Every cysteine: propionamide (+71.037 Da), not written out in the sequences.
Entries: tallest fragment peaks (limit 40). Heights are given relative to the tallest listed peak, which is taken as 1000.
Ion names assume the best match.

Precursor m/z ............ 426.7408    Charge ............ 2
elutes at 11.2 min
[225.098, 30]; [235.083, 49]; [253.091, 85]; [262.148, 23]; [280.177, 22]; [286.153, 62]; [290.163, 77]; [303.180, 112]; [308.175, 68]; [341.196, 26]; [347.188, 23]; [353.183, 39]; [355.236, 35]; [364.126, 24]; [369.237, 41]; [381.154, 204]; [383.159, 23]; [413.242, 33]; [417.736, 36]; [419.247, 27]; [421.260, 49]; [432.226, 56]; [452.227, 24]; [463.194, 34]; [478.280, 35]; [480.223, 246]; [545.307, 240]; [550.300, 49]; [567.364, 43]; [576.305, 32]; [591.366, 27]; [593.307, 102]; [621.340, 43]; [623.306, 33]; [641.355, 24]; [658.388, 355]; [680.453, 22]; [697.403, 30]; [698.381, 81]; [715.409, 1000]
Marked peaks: y7 715.409 | y6 658.388 | y5 545.307 | y3 303.180 | y7-NH3 698.381 | b3-H2O 290.163 | b3 308.175 | y3-NH3 286.153 | y4 432.226 | b5 550.300 | b4 421.260 | b6 621.340 | parent-H2O++ 417.736 | internal-GLLE 413.242 | y7-H2O 697.403 | y6-NH3 641.355 | a3 280.177
Leading candidate: HGLLEAGR - 0.99
Formula: C36H61N13O11
Calculated mass: 851.4613 Da
Precursor mass error: +6.7 ppm
Explained intensity: 66%
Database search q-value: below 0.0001
Protein: Spectrin beta chain, non-erythrocytic 2 (SPTBN2, O15020)
Taxon: Homo sapiens
Peptide ends: one end was not made by the enzyme
Residues whose order the peaks leave open: G7-R8

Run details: The material is from Homo sapiens. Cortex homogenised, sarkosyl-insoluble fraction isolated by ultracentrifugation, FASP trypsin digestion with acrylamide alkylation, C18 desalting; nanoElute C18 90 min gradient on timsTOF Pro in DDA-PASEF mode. The sample: material: cerebral cortex; clinical group: chronic traumatic encephalopathy; extract: sarkosyl-insoluble fraction. The digesting enzyme was trypsin. Acquisition was done on timsTOF Pro.